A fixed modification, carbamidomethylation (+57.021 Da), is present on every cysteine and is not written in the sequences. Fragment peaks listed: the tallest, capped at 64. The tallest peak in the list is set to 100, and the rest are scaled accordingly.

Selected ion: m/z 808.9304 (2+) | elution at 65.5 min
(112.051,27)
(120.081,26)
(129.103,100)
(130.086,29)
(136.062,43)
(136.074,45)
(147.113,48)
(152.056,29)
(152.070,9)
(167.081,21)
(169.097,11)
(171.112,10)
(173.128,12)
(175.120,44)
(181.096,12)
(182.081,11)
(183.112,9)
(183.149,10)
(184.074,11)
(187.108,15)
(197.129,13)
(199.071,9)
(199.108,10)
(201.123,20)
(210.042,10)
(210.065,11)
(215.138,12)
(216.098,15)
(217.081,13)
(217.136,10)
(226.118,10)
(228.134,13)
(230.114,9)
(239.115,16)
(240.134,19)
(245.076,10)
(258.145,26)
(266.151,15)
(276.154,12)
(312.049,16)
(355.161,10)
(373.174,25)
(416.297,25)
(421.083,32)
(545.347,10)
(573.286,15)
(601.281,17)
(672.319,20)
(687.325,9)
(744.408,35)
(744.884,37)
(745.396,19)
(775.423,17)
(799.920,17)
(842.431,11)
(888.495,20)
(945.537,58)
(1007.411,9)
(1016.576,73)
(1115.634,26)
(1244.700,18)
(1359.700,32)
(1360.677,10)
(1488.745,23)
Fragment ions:
y1-18: 129.10
y9: 1016.58
y8: 945.54
y1: 147.11
y13(2+): 744.88
y12: 1359.70
y1-17: 130.09
b2: 258.15
y10: 1115.63
b3: 373.17
y3: 416.30
y13: 1488.75
b6: 672.32
b2-18: 240.13
y11: 1244.70
b5: 601.28
precursor-18(2+): 799.92
y6: 775.42
a5: 573.29
internal VAG: 228.13
b8: 842.43
y4: 545.35
b3-18: 355.16
ID: KEDEVAGLTEEIRK (firm, 99%)
Mods: none | Calculated mass: 1615.8417 Da | Precursor error: +2.8 ppm | Explained intensity: 49% | Backbone bonds with an ion: 10 of 13 | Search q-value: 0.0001 | Protein match: Mitochondrial proton/calcium exchanger protein (letm-1, Q9XVM0) | Residues: 682-695 | Organism: Caenorhabditis elegans

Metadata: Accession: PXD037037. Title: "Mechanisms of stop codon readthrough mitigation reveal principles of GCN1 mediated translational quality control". The study's record names Caenorhabditis elegans and Homo sapiens. Digestion of the proteins employed trypsin. These are HCD spectra acquired on Q Exactive HF.